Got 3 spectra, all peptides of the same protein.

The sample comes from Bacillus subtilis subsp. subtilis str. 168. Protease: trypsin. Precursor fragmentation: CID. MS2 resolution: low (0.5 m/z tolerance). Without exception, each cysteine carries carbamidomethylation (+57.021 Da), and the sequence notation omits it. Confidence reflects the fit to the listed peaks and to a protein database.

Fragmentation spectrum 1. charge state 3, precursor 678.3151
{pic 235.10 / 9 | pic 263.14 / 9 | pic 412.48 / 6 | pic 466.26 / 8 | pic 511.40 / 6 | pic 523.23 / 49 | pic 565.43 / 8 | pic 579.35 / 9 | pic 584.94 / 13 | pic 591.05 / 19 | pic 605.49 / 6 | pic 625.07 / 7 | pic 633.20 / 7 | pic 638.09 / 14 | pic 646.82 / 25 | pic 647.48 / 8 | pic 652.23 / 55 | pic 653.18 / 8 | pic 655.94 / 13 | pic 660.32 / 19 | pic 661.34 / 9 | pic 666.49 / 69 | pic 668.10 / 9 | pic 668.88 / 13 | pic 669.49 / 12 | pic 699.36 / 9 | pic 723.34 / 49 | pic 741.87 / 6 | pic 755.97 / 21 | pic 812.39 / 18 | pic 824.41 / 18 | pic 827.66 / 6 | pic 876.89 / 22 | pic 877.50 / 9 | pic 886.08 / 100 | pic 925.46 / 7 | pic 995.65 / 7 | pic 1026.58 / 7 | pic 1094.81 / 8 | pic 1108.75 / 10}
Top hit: YVFCEKPLATTAEGCMR (99%)
Peak annotations: a2 at 235.10 | b2 at 263.14 | y3 at 466.26 | y4 at 523.23 | y15+++ at 591.05 | b10++ at 605.49 | b11-H2O++ at 646.82 | y5 at 652.23 | y5 isotope at 653.18 | b11++ at 655.94 | y12++ at 668.10 | b5 at 699.36 | y6 at 723.34 | b13++ at 755.97 | y14++ at 812.39 | y7 at 824.41 | y15++ at 886.08 | y8 at 925.46

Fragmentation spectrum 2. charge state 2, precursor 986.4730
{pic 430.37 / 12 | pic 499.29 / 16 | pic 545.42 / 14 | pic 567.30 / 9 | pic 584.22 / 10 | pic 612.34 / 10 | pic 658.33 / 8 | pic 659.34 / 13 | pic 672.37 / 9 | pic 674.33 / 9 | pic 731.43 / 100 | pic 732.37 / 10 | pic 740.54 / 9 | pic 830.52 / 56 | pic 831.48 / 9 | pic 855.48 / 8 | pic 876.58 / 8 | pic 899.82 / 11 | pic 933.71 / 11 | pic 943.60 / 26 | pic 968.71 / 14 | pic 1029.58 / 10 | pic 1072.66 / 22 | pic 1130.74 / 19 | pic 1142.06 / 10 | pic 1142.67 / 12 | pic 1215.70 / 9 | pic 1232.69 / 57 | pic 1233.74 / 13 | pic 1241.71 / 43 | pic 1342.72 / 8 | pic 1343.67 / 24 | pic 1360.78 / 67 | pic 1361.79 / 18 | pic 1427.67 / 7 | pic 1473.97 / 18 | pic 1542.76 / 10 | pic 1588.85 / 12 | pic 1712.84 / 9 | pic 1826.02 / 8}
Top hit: YGYDIQCEIVGEDGIIK (99%)
Peak annotations: y4 at 430.37 | b4 at 499.29 | y5 at 545.42 | b5 at 612.34 | y6 at 674.33 | y7 at 731.43 | y7 isotope at 732.37 | b6 at 740.54 | y8 at 830.52 | y8 isotope at 831.48 | y15++ at 876.58 | y9 at 943.60 | b8 at 1029.58 | y10 at 1072.66 | b9 at 1142.67 | y11-NH3 at 1215.70 | y11 at 1232.69 | y11 isotope at 1233.74 | b10 at 1241.71 | y12-H2O at 1342.72 | y12-NH3 at 1343.67 | y12 at 1360.78 | y12 isotope at 1361.79 | b12 at 1427.67 | y13 at 1473.97 | b13 at 1542.76 | y14 at 1588.85 | b15 at 1712.84 | b16 at 1826.02

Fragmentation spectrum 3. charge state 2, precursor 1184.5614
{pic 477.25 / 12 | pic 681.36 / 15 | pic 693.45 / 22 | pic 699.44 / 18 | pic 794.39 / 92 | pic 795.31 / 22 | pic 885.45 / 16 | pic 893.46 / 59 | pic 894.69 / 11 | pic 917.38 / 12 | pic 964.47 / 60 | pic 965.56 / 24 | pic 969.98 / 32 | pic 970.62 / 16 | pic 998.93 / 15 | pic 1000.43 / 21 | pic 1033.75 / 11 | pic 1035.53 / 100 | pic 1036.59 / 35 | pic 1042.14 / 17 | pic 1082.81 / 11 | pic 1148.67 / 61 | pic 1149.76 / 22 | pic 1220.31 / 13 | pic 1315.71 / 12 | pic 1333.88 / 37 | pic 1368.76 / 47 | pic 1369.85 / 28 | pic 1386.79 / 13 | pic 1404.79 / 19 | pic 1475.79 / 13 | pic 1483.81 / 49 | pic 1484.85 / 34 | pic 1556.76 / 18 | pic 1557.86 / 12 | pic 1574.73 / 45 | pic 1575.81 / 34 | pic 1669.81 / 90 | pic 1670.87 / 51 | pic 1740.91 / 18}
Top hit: GEVSGPTAWDGYIAAVTTDACVK (99%)
Peak annotations: y4 at 477.25 | b8-H2O at 681.36 | y6 at 693.45 | b8 at 699.44 | y7 at 794.39 | y7 isotope at 795.31 | b9 at 885.45 | y8 at 893.46 | y9 at 964.47 | y9 isotope at 965.56 | y18++ at 969.98 | y19++ at 998.93 | b10 at 1000.43 | y10 at 1035.53 | y10 isotope at 1036.59 | y20++ at 1042.14 | y21-H2O++ at 1082.81 | y11 at 1148.67 | y11 isotope at 1149.76 | b13-H2O at 1315.71 | b13 at 1333.88 | y13 at 1368.76 | y13 isotope at 1369.85 | b14-H2O at 1386.79 | b14 at 1404.79 | b15 at 1475.79 | y14 at 1483.81 | y14 isotope at 1484.85 | b16-H2O at 1556.76 | b16-H2O isotope at 1557.86 | b16 at 1574.73 | b16 isotope at 1575.81 | y15 at 1669.81 | y15 isotope at 1670.87 | y16 at 1740.91

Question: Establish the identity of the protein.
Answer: Inositol 2-dehydrogenase/D-chiro-inositol 3-dehydrogenase (iolG, P26935).

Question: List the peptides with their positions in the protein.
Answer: YVFCEKPLATTAEGCMR (92-108), YGYDIQCEIVGEDGIIK (233-249), GEVSGPTAWDGYIAAVTTDACVK (295-317).

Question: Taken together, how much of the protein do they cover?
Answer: That is 57 of 344 residues, so 17%.